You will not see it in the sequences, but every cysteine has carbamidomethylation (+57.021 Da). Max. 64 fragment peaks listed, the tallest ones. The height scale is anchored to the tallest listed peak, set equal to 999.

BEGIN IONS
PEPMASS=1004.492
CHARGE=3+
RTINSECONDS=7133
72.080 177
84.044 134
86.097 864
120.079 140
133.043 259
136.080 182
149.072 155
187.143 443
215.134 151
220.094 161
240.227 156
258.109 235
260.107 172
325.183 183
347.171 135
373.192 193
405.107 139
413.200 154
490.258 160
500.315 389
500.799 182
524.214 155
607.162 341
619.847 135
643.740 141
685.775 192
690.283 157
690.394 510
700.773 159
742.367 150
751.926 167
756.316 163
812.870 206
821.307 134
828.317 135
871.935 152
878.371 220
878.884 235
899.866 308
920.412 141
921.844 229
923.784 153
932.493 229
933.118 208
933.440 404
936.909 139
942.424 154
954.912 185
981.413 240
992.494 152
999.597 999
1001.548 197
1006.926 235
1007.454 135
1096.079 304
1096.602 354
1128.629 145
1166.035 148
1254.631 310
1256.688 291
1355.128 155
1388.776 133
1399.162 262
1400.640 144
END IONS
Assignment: TLCEDSDPMDVLILMQEPVLPGTFLR + a sodium ion in place of a proton (+21.982 Da) (site open)
ID confidence: 0.40
Lower-ranked matches: something else [0.60]
Neutral mass: 3010.454 Da
Fragment assignments:
mz,ion
72.080,imm(V)
84.044,imm(E-H2O)
86.097,imm(L/I)
120.079,imm(F)
133.043,imm(C(cam))
187.143,a2
347.171,a3
373.192,internal-LMQ
405.107,internal-CED
619.847,y11-H2O²⁺
690.394,y6
821.307,b7
999.597,y9
1096.079,y19²⁺
1128.629,y10
1254.631,y22²⁺
1256.688,y11
1399.162,y24²⁺

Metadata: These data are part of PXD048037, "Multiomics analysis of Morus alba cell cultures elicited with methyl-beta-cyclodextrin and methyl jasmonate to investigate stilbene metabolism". Source organism: Morus alba. Sample conditions: material: suspension culture cells; extract: total protein, phenol extraction, tryptic digest. Digest: trypsin. Instrument used: 6550 iFunnel Q-TOF LC/MS. Fragmentation used: CID.